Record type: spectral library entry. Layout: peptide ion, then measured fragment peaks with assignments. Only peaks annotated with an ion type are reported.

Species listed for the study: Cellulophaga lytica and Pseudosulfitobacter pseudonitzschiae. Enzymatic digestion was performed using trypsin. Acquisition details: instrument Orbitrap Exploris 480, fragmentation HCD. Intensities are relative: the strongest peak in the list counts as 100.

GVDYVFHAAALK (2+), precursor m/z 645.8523
757.436	100 [y7]
129.102	88 [a2]
272.124	56 [b3]
856.507	51 [y8]
1134.596	48 [y10]
610.368	37 [y6]
147.113	32 [y1]
157.097	31 [b2]
567.802	31 [y10(2+)]
473.308	26 [y5]
1019.566	25 [y9]
136.076	25 [immonium Y]
407.194	24 [a4]
435.189	22 [b4]
1031.497	21 [b10]
510.289	20 [y9(2+)]
251.103	18 [internal DY-28]
130.086	15 [y1-17]
279.098	13 [internal DY]
402.271	13 [y4]
960.464	12 [b9]
260.197	9 [y2]
1144.586	9 [b11]
428.755	9 [y8(2+)]
331.234	8 [y3]
506.258	8 [a5]
818.380	8 [b7]
378.167	8 [internal VDY]
889.417	8 [b8]
534.257	7 [b5]
379.222	6 [y7(2+)]
263.140	6 [internal YV]
157.134	5 [internal AL-28]
235.145	5 [internal YV-28]
110.072	5 [immonium H]
185.129	4 [internal AL]
427.209	4 [internal FHAA]
351.179	4 [internal HAAA]
1116.588	4 [y10-18]
356.171	4 [internal FHA]
285.137	3 [internal FH]
305.687	3 [y6(2+)]
120.081	3 [immonium F]
861.426	3 [a8]
214.118	3 [internal AAA]
Conf.: 90%

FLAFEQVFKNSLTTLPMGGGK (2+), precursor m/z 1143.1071
546.271	100 [y6]
318.177	17 [y4]
1451.771	13 [y14 iso1]
1450.770	13 [y14]
835.438	12 [b7]
332.197	11 [b3]
861.455	11 [y9]
261.159	11 [b2]
1175.612	11 [y12]
659.355	11 [y7]
1134.596	10 [precursor-17(2+)]
760.403	9 [y8]
1303.696	8 [y13]
736.365	6 [b6]
1061.558	6 [y11]
978.011	6 [y18(2+) iso1]
1013.029	6 [b18(2+)]
405.178	5 [internal FEQ]
449.216	5 [y5]
1549.832	5 [y15]
233.165	4 [a2]
608.313	4 [b5]
1134.109	4 [precursor-18(2+)]
982.511	4 [b8]
977.514	4 [y18(2+)]
120.081	4 [immonium F]
1722.934	4 [b15-17]
1739.946	4 [b15]
129.103	3 [y1-18]
974.537	3 [y10]
1678.910	3 [y16 iso1]
839.462	3 [y16(2+)]
1424.769	3 [b12]
451.271	3 [a4]
1224.644	3 [b10]
348.155	3 [internal AFE]
590.298	2 [b5-18]
277.119	2 [internal FE]
461.240	2 [internal LAFE]
400.166	2 [internal PMGGG]
204.135	2 [y2]
479.264	2 [b4]
818.421	2 [b7-17]
219.113	2 [internal AF]
1721.897	2 [b15-18]
580.318	2 [a5]
147.113	2 [y1]
343.143	2 [internal PMGG]
1677.908	2 [y16]
1069.558	2 [y20(2+)]
1660.883	2 [y16-17]
754.902	2 [b13-17(2+)]
476.217	2 [internal AFEQ]
830.941	2 [y16-17(2+)]
1110.582	2 [b9]
1626.860	2 [b14]
1311.677	2 [b11]
258.109	2 [internal EQ]
1407.737	1 [b12-17]
1206.615	1 [b10-18]
712.890	1 [b12(2+)]
805.429	1 [b14-17(2+)]
Conf.: 99%

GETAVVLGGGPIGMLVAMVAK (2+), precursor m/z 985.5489
1300.712	100 [y14]
1413.796	56 [y15]
458.224	48 [b5]
1243.690	33 [y13]
1512.863	30 [y16]
557.293	27 [b6]
359.156	26 [b4]
1129.645	23 [y11]
341.146	21 [b4-18]
919.511	19 [y9]
1186.668	17 [y12]
440.215	16 [b5-18]
519.297	15 [y5]
430.229	14 [a5]
539.283	12 [b6-18]
288.119	10 [b3]
272.160	9 [internal TAV]
670.377	8 [b7]
618.363	8 [y6]
529.298	8 [a6]
270.109	7 [b3-18]
652.368	7 [b7-18]
731.451	6 [y7]
317.219	6 [y3]
371.229	6 [internal TAVV]
218.150	6 [y2]
448.261	5 [y4]
173.093	4 [internal TA]
862.496	4 [y8]
841.448	4 [b10]
642.381	4 [a7]
709.384	4 [b8-18]
707.403	3 [y15(2+)]
727.395	3 [b8]
187.072	3 [b2]
1611.944	3 [y17]
784.425	3 [b9]
270.182	3 [internal AVV]
254.151	3 [internal TAV-18]
147.113	3 [y1]
823.426	2 [b10-18]
199.144	2 [internal VV]
331.160	2 [a4]
Conf.: 99%

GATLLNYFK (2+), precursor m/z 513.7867
684.372	100 [y5]
797.455	41 [y6]
571.288	36 [y4]
187.144	33 [internal TL-28]
230.114	24 [b3]
898.505	21 [y7]
101.071	21 [a2]
294.181	18 [y2]
457.246	17 [y3]
129.102	15 [y1-18]
212.103	14 [b3-18]
147.113	14 [y1]
129.066	14 [b2]
391.197	12 [internal LNY]
325.187	10 [b4-18]
215.139	10 [internal TL]
228.134	9 [internal LN]
120.081	9 [immonium F]
197.129	9 [internal TL-18]
504.781	8 [precursor-18(2+)]
476.271	7 [y8-18(2+)]
130.086	7 [y1-17]
425.182	5 [internal NYF]
278.115	5 [internal NY]
715.377	5 [b7-18]
554.265	5 [y4-17]
341.218	4 [internal LLN]
504.285	4 [internal LLNY]
136.076	4 [immonium Y]
440.752	4 [y7-18(2+)]
250.120	3 [internal NY-28]
276.170	3 [y2-18]
199.181	3 [internal LL-28]
227.175	3 [internal LL]
343.197	3 [b4]
667.341	2 [y5-17]
552.315	2 [b6-18]
538.268	2 [internal LNYF]
438.272	2 [b5-18]
442.269	2 [internal TLLN]
315.203	2 [a4]
202.119	2 [a3]
173.092	2 [internal AT]
399.230	2 [y6(2+)]
328.226	2 [internal TLL]
881.476	1 [y7-17]
310.212	1 [internal TLL-18]
145.098	1 [internal AT-28]
Conf.: 99%